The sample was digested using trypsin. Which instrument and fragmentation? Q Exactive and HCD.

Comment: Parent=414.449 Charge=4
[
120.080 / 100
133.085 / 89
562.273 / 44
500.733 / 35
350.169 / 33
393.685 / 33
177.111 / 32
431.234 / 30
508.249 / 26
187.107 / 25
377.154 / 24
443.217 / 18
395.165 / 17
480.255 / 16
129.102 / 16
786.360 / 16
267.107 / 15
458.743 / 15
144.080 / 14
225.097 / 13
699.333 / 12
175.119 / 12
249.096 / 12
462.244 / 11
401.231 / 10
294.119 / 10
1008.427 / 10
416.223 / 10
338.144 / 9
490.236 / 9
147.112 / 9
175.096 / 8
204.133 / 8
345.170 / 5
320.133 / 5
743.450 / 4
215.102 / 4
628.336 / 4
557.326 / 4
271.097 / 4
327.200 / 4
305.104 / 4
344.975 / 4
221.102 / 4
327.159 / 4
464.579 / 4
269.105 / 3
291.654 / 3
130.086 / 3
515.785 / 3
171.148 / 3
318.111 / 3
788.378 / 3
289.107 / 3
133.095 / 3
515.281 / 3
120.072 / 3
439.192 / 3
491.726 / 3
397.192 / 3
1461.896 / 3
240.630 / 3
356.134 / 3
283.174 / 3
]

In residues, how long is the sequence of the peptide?
Peptide length = 15 residues.

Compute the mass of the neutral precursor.
The value is 1653.767 Da, the product of (m/z − 1.00728) and 4.

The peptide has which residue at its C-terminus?
Arginine, R.

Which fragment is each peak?
120.080	immonium F
175.119	y1
187.107	int. VS
215.102	int. DV
225.097	int. SH
249.096	b2-H2O
267.107	b2
269.105	int. HM
320.133	b3-H2O
338.144	b3
350.169	y6^2+
356.134	int. SHM
377.154	b4-H2O
393.685	y7^2+
395.165	b4
431.234	y4
439.192	int. DVSH
443.217	y8^2+
480.255	a5
490.236	b5-H2O
491.726	y9-H2O^2+
500.733	y9^2+
508.249	b5
562.273	y5
699.333	y6
786.360	y7

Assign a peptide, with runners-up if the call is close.
EHAGLFDVSHMGQAR
Probability: 99%

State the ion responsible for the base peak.
m/z 120.080 = immonium F; the immonium ion of phenylalanine.